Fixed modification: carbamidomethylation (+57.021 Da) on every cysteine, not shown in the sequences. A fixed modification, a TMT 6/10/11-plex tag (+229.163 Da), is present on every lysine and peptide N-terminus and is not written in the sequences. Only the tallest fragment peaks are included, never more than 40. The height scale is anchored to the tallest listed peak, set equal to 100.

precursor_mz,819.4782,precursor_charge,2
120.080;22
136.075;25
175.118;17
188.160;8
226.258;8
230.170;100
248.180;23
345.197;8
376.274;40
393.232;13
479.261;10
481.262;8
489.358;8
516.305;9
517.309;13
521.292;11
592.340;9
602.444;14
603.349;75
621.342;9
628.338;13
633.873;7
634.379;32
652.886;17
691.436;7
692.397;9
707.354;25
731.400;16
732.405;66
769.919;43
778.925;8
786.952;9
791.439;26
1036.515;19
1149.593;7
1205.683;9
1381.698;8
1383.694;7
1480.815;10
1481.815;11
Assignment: YQADITDLLK
Confidence in the match: firm, 99%
Modified residues: only the fixed ones; Molecular formula: C69[13C]8H126N14[15N]2O22; Theoretical neutral mass: 1636.9442 Da; Matched intensity: 34%; Backbone bonds with an ion: 6 of 9; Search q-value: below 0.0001; Source protein: Metastasis-associated protein MTA1 (MTA1, Q13330); Protein positions: 173-182; Taxon: Homo sapiens; Neutral mass: 1636.942 Da
Explained peaks:
120.080;22 [?]
136.075;25 [imm Y]
175.118;17 [?]
188.160;8 [?]
226.258;8 [?]
230.170;100 [whole tag]
248.180;23 [?]
345.197;8 [?]
376.274;40 [y1]
393.232;13 [b1]
479.261;10 [?]
481.262;8 [?]
489.358;8 [y2]
516.305;9 [?]
517.309;13 [?]
521.292;11 [b2]
592.340;9 [?]
602.444;14 [y3]
603.349;75 [?]
621.342;9 [?]
628.338;13 [?]
633.873;7 [?]
634.379;32 [?]
652.886;17 [?]
691.436;7 [?]
692.397;9 [?]
707.354;25 [b4]
731.400;16 [?]
732.405;66 [?]
769.919;43 [?]
778.925;8 [?]
786.952;9 [?]
791.439;26 [?]
1036.515;19 [b7]
1149.593;7 [b8]
1205.683;9 [?]
1381.698;8 [?]
1383.694;7 [?]
1480.815;10 [?]
1481.815;11 [?]

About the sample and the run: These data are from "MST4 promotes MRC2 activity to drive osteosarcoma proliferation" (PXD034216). The biological material was derived from Homo sapiens. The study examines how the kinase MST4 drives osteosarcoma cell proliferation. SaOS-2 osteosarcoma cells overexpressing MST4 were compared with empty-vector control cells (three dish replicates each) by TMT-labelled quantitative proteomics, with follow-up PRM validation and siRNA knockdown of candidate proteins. Sample details: strain: SaOS-2; material: osteosarcoma cells; tmt mix: MST4 overexpression and empty vector control, three replicates each. Digested with trypsin. Instrument: Orbitrap Fusion (fragmentation by HCD).